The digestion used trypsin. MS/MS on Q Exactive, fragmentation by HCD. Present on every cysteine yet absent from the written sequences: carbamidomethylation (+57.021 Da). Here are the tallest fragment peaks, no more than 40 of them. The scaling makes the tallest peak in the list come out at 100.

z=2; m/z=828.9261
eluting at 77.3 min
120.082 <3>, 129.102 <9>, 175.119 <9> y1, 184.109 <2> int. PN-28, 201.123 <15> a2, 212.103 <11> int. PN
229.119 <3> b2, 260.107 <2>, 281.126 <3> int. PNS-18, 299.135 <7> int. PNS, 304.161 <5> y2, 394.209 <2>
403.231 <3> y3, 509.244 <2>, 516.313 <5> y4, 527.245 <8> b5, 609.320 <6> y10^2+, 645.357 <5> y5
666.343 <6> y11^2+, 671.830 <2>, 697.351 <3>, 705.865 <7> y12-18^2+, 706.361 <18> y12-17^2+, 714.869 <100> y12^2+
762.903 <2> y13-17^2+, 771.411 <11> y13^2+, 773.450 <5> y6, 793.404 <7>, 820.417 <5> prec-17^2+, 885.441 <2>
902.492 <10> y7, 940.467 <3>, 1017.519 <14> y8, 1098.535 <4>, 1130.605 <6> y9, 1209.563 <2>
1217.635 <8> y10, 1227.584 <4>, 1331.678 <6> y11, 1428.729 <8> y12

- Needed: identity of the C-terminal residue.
  Arginine (R)

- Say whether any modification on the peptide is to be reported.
  None to report.

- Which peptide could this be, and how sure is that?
  DLPNSLDEKELVER, secure

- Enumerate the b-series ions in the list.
  b2 and b5.

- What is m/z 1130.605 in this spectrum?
  The peak at m/z 1130.605 belongs to y9, i.e. the last 9 residues (LDEKELVER), charge 1+.

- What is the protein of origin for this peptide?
  ADP-ribosylation factor-like protein 8B (NEMVEDRAFT_v1g236613, A7RT65), residues 133 to 146.